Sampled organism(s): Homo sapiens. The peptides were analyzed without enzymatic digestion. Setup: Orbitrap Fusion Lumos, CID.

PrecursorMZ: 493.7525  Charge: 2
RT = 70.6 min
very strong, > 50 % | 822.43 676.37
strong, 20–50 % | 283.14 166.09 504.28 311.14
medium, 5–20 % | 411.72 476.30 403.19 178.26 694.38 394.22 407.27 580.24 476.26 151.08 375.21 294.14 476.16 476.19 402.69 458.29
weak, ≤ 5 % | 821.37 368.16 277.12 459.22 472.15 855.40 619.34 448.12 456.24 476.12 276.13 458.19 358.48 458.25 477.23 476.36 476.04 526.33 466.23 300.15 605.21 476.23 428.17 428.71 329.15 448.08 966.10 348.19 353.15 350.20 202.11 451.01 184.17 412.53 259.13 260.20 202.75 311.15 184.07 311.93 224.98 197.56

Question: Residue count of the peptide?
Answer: Length: 8 residues.

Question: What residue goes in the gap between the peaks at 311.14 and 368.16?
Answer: The distance between the peaks is 57.02, which fits the residue mass of glycine (G), 57.02.

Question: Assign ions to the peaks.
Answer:
| m/z | ion |
|---|---|
| 260.20 | y2+ +KL |
| 407.27 | y3+ +F |
| 619.34 | y5+ +PD |
| 676.37 | y6+ +G |
| 311.14 | b2+ +YF |
| 368.16 | b3+ +G |
| 580.24 | b5+ +PD |
| 855.40 | b7+ +FK |
| 504.28 | y4-H2O+ |
| 283.14 | a2+ |

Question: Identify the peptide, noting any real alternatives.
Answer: {"YFGPDFKL": "confident, 98%"}

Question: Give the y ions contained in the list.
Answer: y2, y3, y5 and y6.

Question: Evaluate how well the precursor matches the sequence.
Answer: The error is -0.5 ppm relative to the theoretical m/z of 493.7527.

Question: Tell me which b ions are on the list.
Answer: b2, b3, b5 and b7.